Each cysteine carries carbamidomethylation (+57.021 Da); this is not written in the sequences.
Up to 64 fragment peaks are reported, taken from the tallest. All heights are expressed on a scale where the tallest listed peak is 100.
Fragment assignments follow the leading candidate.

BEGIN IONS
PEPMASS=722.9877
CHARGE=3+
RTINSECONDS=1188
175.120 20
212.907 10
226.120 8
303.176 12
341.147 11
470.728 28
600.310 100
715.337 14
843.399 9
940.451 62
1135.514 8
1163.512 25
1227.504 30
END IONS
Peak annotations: 175.120 (y1); 303.176 (y3); 600.310 (y6); 715.337 (y7); 843.399 (y8); 940.451 (y9); 470.728 (y9++); 1227.504 (b10); 1163.512 (b10-CH4SO); 226.120 (int. PQ); 341.147 (int. PQD)
ID: M(ox)DENTERTPHPQDPAEGAR - very likely
PTMs: oxidation on M1
Theoretical neutral mass: 2165.9396 Da
Precursor mass error: +0.8 ppm
Matched intensity: 95%
Bonds covered: 6 of 18
Order not shown by the fragments: M1-H10, P14-E16, G17-A18

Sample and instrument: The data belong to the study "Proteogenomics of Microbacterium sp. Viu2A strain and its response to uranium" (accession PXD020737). Sample from Microbacterium sp. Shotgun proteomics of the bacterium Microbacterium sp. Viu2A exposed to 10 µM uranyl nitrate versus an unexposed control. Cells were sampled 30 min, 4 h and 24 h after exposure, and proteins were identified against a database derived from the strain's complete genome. Sample details: strain: Viu2A. Digestion protease: trypsin. Data were collected on Q Exactive HF.